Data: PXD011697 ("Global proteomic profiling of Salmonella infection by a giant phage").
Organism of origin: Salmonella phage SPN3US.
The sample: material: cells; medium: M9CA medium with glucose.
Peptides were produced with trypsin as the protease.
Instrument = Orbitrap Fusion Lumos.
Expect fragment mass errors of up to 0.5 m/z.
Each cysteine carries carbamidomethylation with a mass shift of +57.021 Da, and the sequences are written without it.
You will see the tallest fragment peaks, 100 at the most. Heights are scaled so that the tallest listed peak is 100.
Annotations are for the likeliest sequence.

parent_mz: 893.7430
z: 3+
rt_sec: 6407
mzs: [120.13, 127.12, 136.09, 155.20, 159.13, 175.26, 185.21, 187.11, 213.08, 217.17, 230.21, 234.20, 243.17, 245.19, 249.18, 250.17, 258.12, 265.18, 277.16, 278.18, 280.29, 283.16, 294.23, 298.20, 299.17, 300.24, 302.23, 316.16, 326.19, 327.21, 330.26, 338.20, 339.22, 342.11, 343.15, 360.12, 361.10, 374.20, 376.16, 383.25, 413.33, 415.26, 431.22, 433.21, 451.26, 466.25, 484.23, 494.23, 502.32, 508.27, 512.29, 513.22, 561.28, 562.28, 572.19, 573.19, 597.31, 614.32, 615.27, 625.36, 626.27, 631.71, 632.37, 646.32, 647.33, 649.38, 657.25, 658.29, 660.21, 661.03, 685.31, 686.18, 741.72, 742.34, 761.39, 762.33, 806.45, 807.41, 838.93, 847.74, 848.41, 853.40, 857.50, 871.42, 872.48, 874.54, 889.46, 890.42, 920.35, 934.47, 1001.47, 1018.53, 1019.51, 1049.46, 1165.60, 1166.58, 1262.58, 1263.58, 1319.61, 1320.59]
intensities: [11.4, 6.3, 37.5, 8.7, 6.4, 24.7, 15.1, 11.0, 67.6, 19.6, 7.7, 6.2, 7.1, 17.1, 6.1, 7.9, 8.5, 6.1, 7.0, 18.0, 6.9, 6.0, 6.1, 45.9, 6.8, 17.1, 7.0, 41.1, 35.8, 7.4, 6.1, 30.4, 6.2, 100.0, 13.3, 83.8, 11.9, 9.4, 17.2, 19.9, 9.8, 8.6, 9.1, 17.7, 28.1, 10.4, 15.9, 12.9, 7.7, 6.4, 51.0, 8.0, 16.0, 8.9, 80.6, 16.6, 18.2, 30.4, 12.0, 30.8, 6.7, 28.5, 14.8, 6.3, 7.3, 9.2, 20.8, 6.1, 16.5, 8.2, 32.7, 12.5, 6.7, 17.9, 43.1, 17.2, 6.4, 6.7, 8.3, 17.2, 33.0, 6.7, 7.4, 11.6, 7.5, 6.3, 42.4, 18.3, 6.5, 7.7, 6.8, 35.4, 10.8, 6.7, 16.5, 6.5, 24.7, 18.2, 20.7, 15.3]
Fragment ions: 175.26 [y1 +R]; 338.20 [y2 +Y]; 451.26 [y3 +L]; 614.32 [y4 +Y]; 761.39 [y5 +F]; 889.46 [y6 +Q]; 1018.53 [y7 +E]; 1165.60 [y8 +F]; 1262.58 [y9 +P]; 1319.61 [y10 +G]; 742.34 [y11++ +Y]; 230.21 [b2 +QT]; 433.21 [y3-H2O]; 597.31 [y4-NH3]; 871.42 [y6-H2O]; 1001.47 [y7-NH3]; 838.93 [y13-H2O++]; 213.08 [b2-NH3]; 120.13 [imm. F]; 136.09 [imm. Y]; 615.27 [y4 isotope]; 762.33 [y5 isotope]; 890.42 [y6 isotope]; 1019.51 [y7 isotope]; 1166.58 [y8 isotope]; 1263.58 [y9 isotope]; 1320.59 [y10 isotope]
Peptide: QTMPDIGELPDYGPFEQFYLYR
ID confidence: good, 90%
Modified residues: none; Chemical formula: C125H175N27O37S; Calculated monoisotopic mass: 2678.2363 Da; Precursor mass error: -10.9 ppm; From protein: Putative tail sheath protein (SPN3US_0256, G5DEZ9); Position in protein: 283-304; Protein's organism: Salmonella phage; Residues whose order the peaks leave open: Q1-T2, M3-D11